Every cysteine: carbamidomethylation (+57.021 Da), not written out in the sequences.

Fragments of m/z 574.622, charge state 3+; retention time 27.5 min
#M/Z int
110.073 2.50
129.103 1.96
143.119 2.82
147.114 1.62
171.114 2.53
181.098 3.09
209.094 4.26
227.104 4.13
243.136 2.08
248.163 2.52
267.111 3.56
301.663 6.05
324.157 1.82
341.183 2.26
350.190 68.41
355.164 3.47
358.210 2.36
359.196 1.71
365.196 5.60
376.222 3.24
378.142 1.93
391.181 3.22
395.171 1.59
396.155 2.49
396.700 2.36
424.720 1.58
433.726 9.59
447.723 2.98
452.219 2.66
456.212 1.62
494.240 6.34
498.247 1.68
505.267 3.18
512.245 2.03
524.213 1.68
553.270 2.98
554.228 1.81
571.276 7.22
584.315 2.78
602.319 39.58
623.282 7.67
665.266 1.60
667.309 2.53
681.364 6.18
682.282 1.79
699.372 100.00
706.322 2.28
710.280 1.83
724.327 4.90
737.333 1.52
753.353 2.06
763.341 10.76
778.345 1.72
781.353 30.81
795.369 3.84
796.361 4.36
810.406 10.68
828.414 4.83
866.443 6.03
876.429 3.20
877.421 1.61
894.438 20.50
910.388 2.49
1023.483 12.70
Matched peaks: 147.114 is y1, 248.163 is y2, 376.222 is y3, 505.267 is y4, 602.319 is y5, 301.663 is y5^2, 699.372 is y6, 350.190 is y6^2, 828.414 is y7, 365.196 is b3, 494.240 is b4, 623.282 is b5, 724.327 is b6, 781.353 is b7, 391.181 is b7^2, 894.438 is b8, 447.723 is b8^2, 1023.483 is b9, 512.245 is b9^2, 129.103 is y1-H2O, 358.210 is y3-H2O, 359.196 is y3-NH3, 681.364 is y6-H2O, 341.183 is y6-H2O^2, 810.406 is y7-H2O, 706.322 is b6-H2O, 763.341 is b7-H2O, 876.429 is b8-H2O, 753.353 is a7, 866.443 is a8, 143.119 is int. GL-CO, 171.114 is int. GL, 209.094 is int. EP-H2O, 227.104 is int. EP, 243.136 is int. LE, 267.111 is int. HE, 324.157 is int. EPP, 355.164 is int. PEQ, 378.142 is int. HEE-H2O, 395.171 is int. QHE, 396.155 is int. HEE, 452.219 is int. PPEQ, 456.212 is int. PEQT, 524.213 is int. QHEE, 553.270 is int. PPEQT, 110.073 is Imm-H
Best match: VQHEETGLEPPEQTK, secure
Modifications: none
Chemical formula: C73H116N20O28
Calculated monoisotopic mass: 1720.8268 Da
Bonds covered: 12 of 14
Source protein: Sterile alpha motif domain-containing protein 15 (SAMD15, Q9P1V8)
Organism: Homo sapiens
Residues the ladder does not order: V1-H3

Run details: The sample comes from Homo sapiens. Digest: trypsin. Fragmentation used: HCD.